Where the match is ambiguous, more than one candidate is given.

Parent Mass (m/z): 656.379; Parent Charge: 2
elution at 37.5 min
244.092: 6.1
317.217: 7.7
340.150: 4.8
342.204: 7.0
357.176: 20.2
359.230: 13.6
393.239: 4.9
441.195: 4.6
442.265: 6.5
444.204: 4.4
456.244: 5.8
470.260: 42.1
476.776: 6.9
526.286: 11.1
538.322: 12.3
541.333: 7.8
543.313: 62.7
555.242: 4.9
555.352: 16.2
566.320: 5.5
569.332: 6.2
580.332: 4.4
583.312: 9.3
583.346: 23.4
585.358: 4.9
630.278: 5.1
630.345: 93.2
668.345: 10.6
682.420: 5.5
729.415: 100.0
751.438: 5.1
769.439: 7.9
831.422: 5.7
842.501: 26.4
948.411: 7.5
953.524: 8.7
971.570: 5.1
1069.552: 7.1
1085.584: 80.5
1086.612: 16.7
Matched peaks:
int DQ 244.09
y3 317.22
b3 342.20
int IDQ 357.18
a4 442.27
int DQLV 456.24
b4 470.26
y9-H2O++ 476.78
y5-NH3 526.29
y5 543.31
a5 555.35
b5-NH3 566.32
b5 583.35
y6 630.35
b6 682.42
y7 729.42
b7-H2O 751.44
b7 769.44
y8 842.50
y9-NH3 953.52
y10 1085.58
Leading candidate: IIDQLVSPELGK [99%]
Modified residues: none
Elemental formula: C59H102N14O19
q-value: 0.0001
Source protein: Chaperone protein dnaK (CCNA_01543, A0A0H3C6X4)
Taxon: Caulobacter vibrioides
Neutral mass: 1310.743 Da

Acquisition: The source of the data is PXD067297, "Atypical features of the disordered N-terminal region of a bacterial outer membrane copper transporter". The sample material stems from Caulobacter vibrioides NA1000. Experimental condition: strain: NA1000; medium: PYE. The sample was digested using trypsin. The instrument used was timsTOF Pro.